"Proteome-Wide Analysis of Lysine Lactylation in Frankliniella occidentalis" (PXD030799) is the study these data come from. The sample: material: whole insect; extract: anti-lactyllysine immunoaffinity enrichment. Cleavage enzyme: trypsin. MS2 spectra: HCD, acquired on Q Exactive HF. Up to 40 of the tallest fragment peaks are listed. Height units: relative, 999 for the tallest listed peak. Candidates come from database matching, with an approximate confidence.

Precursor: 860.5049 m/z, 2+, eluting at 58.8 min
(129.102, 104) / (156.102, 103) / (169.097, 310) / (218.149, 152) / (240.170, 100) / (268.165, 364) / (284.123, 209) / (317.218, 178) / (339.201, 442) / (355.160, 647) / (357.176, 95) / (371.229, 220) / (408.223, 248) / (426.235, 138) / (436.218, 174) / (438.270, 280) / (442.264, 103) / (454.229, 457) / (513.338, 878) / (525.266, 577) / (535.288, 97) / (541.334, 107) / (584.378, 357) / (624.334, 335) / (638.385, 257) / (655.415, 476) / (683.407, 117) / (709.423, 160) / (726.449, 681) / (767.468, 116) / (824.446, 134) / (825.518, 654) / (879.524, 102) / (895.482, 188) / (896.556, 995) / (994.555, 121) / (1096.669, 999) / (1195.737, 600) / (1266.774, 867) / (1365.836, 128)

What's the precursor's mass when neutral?
In daltons, 1718.995, from (m/z − 1.00728) × 2.

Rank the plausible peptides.
- DAPAVAVK(+72.02)AVAAAPVVAK (confidence 0.90)

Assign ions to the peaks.
1096.669 y11
896.556 y10
513.338 y5
1266.774 y13
726.449 y8
825.518 y9
355.160 b4
1195.737 y12
525.266 b6
655.415 y7
454.229 b5
339.201 internal-APAV
268.165 internal-PAV
584.378 y6
624.334 b7
169.097 internal-AP
438.270 internal-PAVAV
638.385 y7-NH3
371.229 internal-AVK(+72.02)
284.123 b3
895.482 b9
317.218 y3
436.218 b5-H2O
709.423 y8-NH3
218.149 y2
426.235 a5
824.446 b8
1365.836 y14
994.555 b10
767.468 y16^2
129.102 y1-H2O
442.264 internal-AVK(+72.02)A
879.524 y10-NH3

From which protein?
Cuticle protein 21-like isoform X1 (LOC113217646, A0A6J1TIS3, Frankliniella occidentalis), residues 150 to 167 (not unique: other genes encoding it, 3).

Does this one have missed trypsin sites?
No missed cleavages.

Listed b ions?
b3, b4, b5, b6, b7, b8, b9 and b10.

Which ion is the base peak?
m/z 1096.669 = y11; the last 11 residues (KAVAAAPVVAK), charge 1+.